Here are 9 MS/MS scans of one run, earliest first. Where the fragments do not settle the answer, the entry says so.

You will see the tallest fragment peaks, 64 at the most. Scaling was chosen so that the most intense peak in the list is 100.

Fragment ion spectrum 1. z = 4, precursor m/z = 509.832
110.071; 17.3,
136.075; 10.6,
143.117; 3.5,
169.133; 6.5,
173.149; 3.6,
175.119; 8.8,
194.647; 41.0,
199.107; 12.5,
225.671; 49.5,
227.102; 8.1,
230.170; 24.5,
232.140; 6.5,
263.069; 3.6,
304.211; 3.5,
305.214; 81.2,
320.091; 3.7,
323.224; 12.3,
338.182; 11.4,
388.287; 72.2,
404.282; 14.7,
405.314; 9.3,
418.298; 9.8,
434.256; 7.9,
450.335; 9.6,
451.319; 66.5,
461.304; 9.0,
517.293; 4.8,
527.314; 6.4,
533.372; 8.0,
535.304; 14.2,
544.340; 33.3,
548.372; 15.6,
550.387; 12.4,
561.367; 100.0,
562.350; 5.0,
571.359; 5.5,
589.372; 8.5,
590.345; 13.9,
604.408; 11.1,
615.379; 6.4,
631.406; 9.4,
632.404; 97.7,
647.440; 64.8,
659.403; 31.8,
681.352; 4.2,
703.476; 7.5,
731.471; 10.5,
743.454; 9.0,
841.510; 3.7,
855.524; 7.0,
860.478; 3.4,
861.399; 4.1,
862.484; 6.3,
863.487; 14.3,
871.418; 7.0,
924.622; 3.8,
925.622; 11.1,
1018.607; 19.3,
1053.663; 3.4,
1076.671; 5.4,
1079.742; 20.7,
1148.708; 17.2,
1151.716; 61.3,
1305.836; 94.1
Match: K[TMTpro]QAVPEK[TMTpro]PVK[TMTpro] (confidence 55%); alternatively [TMTpro]-KQAVPEK[TMTpro]PVK[TMTpro] (confidence 40%)
What each peak is for the first candidate: 561.367 -> b2, 632.404 -> b3, 1305.836 -> y6, 305.214 -> cleaved tag, 451.319 -> y1, 647.440 -> y3, 544.340 -> b2-NH3, 659.403 -> int(PEK[TMTpro]), 1079.742 -> y4, 199.107 -> int(PE-CO), 550.387 -> y2, 604.408 -> a3, 731.471 -> b4, 405.314 -> a1, 227.102 -> int(PE), 533.372 -> a2, 703.476 -> a4, 855.524 -> int(PEK[TMTpro]PV), 615.379 -> b3-NH3, 562.350 -> int(EK[TMTpro])

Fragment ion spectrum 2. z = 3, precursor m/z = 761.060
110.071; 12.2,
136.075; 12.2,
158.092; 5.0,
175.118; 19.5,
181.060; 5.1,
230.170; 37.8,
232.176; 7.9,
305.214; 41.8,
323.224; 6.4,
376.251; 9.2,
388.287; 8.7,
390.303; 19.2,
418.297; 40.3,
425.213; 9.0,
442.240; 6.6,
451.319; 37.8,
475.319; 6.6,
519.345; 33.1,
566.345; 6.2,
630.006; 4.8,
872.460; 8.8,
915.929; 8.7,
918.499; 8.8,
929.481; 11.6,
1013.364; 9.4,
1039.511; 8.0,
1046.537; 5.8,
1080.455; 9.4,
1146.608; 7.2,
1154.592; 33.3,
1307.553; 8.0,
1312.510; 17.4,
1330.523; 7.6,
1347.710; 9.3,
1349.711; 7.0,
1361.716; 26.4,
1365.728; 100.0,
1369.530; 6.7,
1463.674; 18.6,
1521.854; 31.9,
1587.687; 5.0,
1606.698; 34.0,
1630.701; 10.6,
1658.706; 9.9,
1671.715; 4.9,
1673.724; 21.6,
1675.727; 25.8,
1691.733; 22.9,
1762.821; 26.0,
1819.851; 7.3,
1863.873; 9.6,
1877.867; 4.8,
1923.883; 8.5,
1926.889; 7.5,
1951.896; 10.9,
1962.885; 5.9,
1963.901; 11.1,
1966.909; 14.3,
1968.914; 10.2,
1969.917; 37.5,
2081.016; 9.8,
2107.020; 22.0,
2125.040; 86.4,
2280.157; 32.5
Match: [TMTpro]-LTPTTPESSSTGTEDK[TMTpro] with a sodium ion in place of a proton (+21.982 Da) (unlocalised) (confidence 40%); alternatively another sequence or form (confidence 60%)
What each peak is: 305.214 -> cleaved tag, 418.297 -> b1, 451.319 -> y1, 519.345 -> b2, 1762.821 -> y14, 390.303 -> a1, 1463.674 -> y11, 1863.873 -> y15, 566.345 -> y2

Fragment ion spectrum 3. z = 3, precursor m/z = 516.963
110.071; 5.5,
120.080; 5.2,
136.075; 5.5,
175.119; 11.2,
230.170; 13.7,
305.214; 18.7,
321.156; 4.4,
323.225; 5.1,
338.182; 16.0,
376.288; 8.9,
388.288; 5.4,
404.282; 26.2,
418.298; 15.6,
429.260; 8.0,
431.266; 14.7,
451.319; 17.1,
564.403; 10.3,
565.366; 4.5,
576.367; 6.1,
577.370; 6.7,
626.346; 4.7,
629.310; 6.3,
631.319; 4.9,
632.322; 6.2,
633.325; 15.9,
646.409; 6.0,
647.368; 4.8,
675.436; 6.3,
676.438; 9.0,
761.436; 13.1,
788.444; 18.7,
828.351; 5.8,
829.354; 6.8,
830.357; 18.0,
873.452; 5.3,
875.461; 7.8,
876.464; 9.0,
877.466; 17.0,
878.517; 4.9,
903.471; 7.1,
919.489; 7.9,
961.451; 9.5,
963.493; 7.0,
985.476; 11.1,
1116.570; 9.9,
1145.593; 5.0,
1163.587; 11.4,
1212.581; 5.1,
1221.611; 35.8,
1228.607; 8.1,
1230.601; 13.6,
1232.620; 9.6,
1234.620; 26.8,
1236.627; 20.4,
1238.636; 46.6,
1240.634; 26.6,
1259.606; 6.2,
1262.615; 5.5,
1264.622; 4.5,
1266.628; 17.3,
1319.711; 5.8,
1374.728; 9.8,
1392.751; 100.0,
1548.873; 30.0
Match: [TMTpro]-VLEDSDLK[TMTpro] plus a sodium ion in place of a proton (+21.982 Da), site not determined (confidence 90%)
What each peak is: 1548.873 -> precursor, 404.282 -> b1, 305.214 -> cleaved tag, 788.444 -> y4, 451.319 -> y1, 761.436 -> b4, 985.476 -> b6, 564.403 -> y2, 376.288 -> a1, 903.471 -> y5, 646.409 -> b3, 1145.593 -> y7

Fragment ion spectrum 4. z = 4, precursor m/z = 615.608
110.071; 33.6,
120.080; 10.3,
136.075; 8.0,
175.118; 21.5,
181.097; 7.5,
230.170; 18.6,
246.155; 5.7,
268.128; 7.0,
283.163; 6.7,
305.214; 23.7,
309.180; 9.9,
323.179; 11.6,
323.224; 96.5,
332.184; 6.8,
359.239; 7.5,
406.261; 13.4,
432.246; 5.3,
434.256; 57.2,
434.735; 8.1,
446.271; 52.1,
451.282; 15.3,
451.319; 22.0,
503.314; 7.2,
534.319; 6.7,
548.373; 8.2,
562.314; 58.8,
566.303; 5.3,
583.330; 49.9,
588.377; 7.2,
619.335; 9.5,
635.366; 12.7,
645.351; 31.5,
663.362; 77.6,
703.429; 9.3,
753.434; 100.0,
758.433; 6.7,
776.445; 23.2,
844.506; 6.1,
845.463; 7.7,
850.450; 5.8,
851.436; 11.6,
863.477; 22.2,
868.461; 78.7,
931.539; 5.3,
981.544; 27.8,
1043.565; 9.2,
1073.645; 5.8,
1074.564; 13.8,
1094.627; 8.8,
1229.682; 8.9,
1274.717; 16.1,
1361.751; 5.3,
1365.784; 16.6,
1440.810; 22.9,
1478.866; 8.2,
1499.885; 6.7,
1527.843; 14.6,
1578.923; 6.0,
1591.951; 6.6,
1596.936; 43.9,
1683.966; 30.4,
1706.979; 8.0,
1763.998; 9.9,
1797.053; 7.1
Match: [TMTpro]-TQELSSNPPLATILIPPHAR (confidence 65%); alternatively another sequence or form (confidence 35%)
What each peak is: 663.362 -> b3, 110.071 -> immonium H, 645.351 -> b3-H2O, 305.214 -> cleaved tag, 776.445 -> b4, 863.477 -> b5, 175.118 -> y1, 406.261 -> b1, 635.366 -> a3, 845.463 -> b5-H2O, 758.433 -> b4-H2O, 534.319 -> b2, 246.155 -> y2

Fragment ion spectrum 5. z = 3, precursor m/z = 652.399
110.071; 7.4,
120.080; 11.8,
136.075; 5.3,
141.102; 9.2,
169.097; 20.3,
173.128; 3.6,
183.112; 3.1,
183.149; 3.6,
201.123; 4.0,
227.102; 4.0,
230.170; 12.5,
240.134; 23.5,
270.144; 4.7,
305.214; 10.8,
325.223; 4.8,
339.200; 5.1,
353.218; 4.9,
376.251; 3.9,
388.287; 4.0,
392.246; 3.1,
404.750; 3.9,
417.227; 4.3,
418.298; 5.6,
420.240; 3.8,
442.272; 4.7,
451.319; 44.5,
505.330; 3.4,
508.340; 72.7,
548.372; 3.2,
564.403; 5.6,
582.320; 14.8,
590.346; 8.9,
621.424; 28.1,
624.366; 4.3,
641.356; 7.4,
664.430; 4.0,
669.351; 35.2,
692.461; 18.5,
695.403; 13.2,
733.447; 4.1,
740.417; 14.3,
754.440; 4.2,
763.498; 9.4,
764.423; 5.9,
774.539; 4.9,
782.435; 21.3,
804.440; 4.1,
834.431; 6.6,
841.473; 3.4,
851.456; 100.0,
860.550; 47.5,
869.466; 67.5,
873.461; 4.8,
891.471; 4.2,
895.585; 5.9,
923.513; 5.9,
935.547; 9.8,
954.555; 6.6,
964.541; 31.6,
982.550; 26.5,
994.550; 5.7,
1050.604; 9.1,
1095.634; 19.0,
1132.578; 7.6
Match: [TMTpro]-YNSLSILPAALGK[TMTpro] (confidence 99%)
Calculated monoisotopic mass: 1954.1748 Da
What each peak is: 851.456 -> b5-H2O, 508.340 -> y2, 869.466 -> b5, 860.550 -> y6, 451.319 -> y1, 669.351 -> b3, 964.541 -> b6-H2O, 621.424 -> y3, 982.550 -> b6, 240.134 -> int(PAA), 782.435 -> b4, 169.097 -> int(PA), 1095.634 -> b7, 692.461 -> y4, 582.320 -> b2, 305.214 -> cleaved tag, 763.498 -> y5, 141.102 -> int(PA-CO), 641.356 -> a3, 954.555 -> a6, 764.423 -> b4-H2O, 136.075 -> immonium Y, 353.218 -> int(LPAA), 754.440 -> a4, 201.123 -> int(SL), 173.128 -> int(SL-CO), 841.473 -> a5, 183.112 -> int(SL-H2O)

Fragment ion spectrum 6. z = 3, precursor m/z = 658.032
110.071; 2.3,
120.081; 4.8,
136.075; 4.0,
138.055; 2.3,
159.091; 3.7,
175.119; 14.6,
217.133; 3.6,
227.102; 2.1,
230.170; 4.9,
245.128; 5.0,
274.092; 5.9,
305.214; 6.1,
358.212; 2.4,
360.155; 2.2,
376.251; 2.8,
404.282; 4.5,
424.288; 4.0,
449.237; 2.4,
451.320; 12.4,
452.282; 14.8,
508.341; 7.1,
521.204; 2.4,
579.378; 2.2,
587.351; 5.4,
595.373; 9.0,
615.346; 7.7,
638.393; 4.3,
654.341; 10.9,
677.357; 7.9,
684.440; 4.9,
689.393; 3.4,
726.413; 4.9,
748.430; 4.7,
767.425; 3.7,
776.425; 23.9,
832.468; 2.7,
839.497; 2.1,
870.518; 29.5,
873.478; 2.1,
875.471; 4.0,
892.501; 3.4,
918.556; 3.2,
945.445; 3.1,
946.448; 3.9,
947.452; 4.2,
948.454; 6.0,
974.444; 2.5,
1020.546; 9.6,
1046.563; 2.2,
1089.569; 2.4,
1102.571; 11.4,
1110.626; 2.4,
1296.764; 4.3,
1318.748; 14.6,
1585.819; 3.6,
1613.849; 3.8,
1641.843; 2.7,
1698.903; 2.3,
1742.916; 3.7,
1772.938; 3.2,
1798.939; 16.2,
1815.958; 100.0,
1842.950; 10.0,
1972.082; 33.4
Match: [TMTpro]-AYDLVVDWPVTLVR plus a sodium ion in place of a proton (+21.982 Da), site not determined (confidence 90%)
What each peak is: 1972.082 -> precursor, 870.518 -> y7, 175.119 -> y1, 1318.748 -> y11, 1102.571 -> b7, 654.341 -> b3, 305.214 -> cleaved tag, 684.440 -> y6, 136.075 -> immonium Y, 159.091 -> immonium W, 767.425 -> b4, 1585.819 -> b11, 376.251 -> b1, 1089.569 -> y9-NH3, 449.237 -> int(LVVD[Cation:Na]), 1698.903 -> b12

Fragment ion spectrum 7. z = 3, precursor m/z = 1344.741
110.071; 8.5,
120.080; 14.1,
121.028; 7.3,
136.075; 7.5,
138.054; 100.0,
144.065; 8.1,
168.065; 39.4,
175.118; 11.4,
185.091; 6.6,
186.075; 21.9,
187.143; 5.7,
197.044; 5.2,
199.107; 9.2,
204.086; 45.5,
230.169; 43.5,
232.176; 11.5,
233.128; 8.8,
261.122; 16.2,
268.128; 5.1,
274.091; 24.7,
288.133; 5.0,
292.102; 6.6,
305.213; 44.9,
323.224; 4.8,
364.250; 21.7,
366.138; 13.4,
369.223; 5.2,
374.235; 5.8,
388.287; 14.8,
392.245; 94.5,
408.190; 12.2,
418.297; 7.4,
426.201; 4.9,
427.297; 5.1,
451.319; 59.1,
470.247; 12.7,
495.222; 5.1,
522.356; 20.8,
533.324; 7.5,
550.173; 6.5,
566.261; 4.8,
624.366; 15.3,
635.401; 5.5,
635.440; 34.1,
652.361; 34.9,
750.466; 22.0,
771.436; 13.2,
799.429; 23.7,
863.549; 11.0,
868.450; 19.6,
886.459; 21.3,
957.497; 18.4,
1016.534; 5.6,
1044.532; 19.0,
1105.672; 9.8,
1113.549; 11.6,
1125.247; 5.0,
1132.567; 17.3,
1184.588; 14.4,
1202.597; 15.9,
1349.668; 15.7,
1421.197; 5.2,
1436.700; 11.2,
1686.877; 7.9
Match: [TMTpro]-SPYFSASSAFSPTILSSDK[TMTpro]ETIEIIDLAK[TMTpro] picked at isotope +2 (confidence 99%)
Calculated monoisotopic mass: 4029.2020 Da
What each peak is: 392.245 -> b1, 451.319 -> y1, 305.213 -> cleaved tag, 652.361 -> b3, 635.440 -> y3, 799.429 -> b4, 750.466 -> y4, 364.250 -> a1, 886.459 -> b5, 522.356 -> y2, 868.450 -> b5-H2O, 1044.532 -> b7, 957.497 -> b6, 261.122 -> int(PY), 1202.597 -> b9, 1349.668 -> b10, 624.366 -> a3, 1184.588 -> b9-H2O, 120.080 -> immonium F, 771.436 -> a4, 408.190 -> int(PYF), 1113.549 -> b8-H2O, 1436.700 -> b11, 863.549 -> y5, 1105.672 -> y7, 199.107 -> int(PT), 233.128 -> int(PY-CO), 136.075 -> immonium Y, 185.091 -> int(SP), 1016.534 -> a7, 495.222 -> int(PYFS), 566.261 -> int(PYFSA)

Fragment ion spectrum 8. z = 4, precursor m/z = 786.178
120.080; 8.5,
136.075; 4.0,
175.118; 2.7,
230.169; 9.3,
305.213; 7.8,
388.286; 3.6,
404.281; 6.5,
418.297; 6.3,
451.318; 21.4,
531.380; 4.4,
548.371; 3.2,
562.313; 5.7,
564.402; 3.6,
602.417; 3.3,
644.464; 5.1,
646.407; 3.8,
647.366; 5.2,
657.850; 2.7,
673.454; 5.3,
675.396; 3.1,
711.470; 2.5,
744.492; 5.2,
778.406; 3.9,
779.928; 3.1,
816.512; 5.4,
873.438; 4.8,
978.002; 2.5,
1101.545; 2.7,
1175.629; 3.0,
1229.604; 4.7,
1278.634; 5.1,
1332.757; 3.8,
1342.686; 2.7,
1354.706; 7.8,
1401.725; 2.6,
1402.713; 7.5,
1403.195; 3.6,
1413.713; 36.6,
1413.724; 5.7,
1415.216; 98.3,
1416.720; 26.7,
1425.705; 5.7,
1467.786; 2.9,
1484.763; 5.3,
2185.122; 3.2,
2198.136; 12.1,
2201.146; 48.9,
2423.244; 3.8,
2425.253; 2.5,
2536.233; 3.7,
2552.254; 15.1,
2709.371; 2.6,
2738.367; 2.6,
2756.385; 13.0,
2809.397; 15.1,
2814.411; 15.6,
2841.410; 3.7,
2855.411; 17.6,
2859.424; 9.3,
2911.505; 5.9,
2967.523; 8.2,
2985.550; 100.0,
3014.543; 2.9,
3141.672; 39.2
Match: [TMTpro]-LLAAAC[Carbamidomethyl]QLQLN[Deamidated]GNLQLELGEALAQER (confidence 45%); alternatively another sequence or form (confidence 55%)
What each peak is: 3141.672 -> precursor, 305.213 -> cleaved tag, 418.297 -> b1, 673.454 -> b4, 744.492 -> b5, 873.438 -> y8, 531.380 -> b2, 602.417 -> b3, 175.118 -> y1

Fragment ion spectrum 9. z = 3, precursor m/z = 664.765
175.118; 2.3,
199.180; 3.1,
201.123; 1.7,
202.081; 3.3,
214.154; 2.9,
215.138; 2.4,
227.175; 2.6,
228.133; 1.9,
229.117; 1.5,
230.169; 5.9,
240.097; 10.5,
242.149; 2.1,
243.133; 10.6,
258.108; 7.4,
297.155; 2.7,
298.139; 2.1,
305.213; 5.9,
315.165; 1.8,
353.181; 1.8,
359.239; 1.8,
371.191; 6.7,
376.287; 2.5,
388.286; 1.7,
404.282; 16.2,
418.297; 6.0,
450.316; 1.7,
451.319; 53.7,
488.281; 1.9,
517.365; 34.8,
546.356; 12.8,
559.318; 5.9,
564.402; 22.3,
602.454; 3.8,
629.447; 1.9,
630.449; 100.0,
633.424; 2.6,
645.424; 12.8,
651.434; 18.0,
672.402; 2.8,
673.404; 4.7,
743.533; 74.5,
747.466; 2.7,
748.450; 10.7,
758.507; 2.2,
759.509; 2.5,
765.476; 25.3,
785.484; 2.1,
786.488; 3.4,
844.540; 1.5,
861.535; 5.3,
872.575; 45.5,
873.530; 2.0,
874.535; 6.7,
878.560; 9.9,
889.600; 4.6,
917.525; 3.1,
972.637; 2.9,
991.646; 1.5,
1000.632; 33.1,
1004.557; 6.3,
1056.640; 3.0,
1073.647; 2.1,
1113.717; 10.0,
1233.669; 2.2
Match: [TMTpro]-VLILEQLLNSIK[TMTpro] picked at isotope +1 (confidence 99%)
Calculated monoisotopic mass: 1990.2687 Da
What each peak is: 630.449 -> b3, 743.533 -> b4, 451.319 -> y1, 872.575 -> b5, 517.365 -> b2, 1000.632 -> b6, 765.476 -> y4, 564.402 -> y2, 651.434 -> y3, 404.282 -> b1, 748.450 -> y4-NH3, 243.133 -> int(LE), 240.097 -> int(EQ-H2O), 1113.717 -> b7, 878.560 -> y5, 258.108 -> int(EQ), 371.191 -> int(LEQ), 305.213 -> cleaved tag, 861.535 -> y5-NH3, 602.454 -> a3, 202.081 -> int(NS), 199.180 -> int(LI-CO), 214.154 -> int(QL-CO), 972.637 -> a6, 297.155 -> int(LNS-H2O), 747.466 -> y4-H2O, 633.424 -> y3-H2O, 227.175 -> int(LI), 376.287 -> a1, 215.138 -> int(LE-CO), 242.149 -> int(QL), 228.133 -> int(LN), 315.165 -> int(LNS), 353.181 -> int(LEQ-H2O), 201.123 -> int(SI), 991.646 -> y6

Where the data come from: The sample was obtained from Mus musculus. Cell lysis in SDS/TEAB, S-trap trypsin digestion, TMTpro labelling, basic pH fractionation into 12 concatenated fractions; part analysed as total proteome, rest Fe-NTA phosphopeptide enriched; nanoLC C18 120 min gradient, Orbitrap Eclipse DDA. Proteins were proteolysed with trypsin.